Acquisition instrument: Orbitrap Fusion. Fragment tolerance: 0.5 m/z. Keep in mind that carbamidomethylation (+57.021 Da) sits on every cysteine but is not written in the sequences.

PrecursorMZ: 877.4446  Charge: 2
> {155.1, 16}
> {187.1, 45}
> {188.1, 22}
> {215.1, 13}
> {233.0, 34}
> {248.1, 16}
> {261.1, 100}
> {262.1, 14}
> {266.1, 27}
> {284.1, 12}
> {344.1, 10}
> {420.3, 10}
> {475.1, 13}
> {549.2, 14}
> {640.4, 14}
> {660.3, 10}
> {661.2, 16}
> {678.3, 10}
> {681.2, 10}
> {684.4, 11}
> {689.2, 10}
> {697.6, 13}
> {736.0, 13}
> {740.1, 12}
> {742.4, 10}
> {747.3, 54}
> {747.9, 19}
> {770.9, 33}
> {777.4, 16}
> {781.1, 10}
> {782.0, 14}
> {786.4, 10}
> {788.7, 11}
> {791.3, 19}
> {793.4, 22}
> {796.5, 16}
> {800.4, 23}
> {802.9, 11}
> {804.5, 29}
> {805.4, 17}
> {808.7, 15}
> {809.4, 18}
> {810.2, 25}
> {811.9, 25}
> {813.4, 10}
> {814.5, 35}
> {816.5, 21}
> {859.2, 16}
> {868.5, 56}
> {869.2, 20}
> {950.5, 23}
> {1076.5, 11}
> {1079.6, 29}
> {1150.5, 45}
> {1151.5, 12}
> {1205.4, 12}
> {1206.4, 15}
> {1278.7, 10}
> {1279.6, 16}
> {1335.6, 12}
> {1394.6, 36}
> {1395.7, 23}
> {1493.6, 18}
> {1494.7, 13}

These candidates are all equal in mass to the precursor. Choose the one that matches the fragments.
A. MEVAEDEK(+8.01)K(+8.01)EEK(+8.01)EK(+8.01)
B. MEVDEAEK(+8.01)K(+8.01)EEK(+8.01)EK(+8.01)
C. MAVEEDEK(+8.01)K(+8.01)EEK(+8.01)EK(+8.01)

Candidate B, MEVDEAEK(+8.01)K(+8.01)EEK(+8.01)EK(+8.01).

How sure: 0.99
What each peak is:
ion	m/z
y1	155.1
a2	233.0
b2	261.1
y2-H2O	266.1
y2	284.1
y3	420.3
b4	475.1
y4	549.2
y10++	640.4
y5-H2O	660.3
y5-NH3	661.2
y5	678.3
b12++	736.0
y12++	747.3
y6-H2O	796.5
y13++	811.9
y6	814.5
parent-H2O++	868.5
y7	950.5
b9	1076.5
y8	1079.6
y9	1150.5
y9 M+1	1151.5
b10	1205.4
y10	1279.6
y11	1394.6
y11 M+1	1395.7
y12	1493.6
y12 M+1	1494.7